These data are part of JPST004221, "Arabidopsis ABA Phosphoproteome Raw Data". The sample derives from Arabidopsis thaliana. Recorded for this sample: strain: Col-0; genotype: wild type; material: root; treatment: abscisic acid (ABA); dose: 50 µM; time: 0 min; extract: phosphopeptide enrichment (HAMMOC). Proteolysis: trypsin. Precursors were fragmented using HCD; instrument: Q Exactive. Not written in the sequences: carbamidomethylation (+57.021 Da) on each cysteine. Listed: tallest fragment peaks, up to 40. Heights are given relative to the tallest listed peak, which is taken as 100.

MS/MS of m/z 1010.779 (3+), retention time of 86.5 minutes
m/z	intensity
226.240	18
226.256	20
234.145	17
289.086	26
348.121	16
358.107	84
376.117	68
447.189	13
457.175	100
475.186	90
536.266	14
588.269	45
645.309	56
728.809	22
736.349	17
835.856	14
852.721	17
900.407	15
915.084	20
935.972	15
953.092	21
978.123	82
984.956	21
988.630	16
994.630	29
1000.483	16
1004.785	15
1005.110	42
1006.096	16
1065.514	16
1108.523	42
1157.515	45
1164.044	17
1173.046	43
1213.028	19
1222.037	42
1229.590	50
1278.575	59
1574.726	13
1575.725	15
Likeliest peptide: (ac)-MDSVIESEEGLKVDS(ph)PNRADAETSNSK (99%)
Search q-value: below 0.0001 | Neutral mass: 3029.315 Da | Order not fixed by the main ion series: S7-E9, G10-K12, V13-D14, P16-D20, A21-E22, T23-N25, S26-K27
Marked peaks:
457.18  b4-H2O
475.19  b4
358.11  b3-H2O
978.12  precursor-H3PO4³⁺
376.12  b3
1278.58  y23²⁺
645.31  y12²⁺
1229.59  y23-H3PO4²⁺
588.27  b5
1157.52  y21²⁺
1173.05  y22-H3PO4²⁺
1108.52  y21-H3PO4²⁺
1005.11  precursor-NH3³⁺
1222.04  y22²⁺
289.09  b2
728.81  y13²⁺
984.96  y18²⁺
953.09  y26³⁺
1213.03  y22-H2O²⁺
736.35  y7
234.15  y2
1000.48  y19-H3PO4²⁺
348.12  a3
1004.79  precursor-H2O³⁺
935.97  y18-H3PO4²⁺
1575.73  b14+i
536.27  y5
835.86  y15²⁺
447.19  a4
1574.73  b14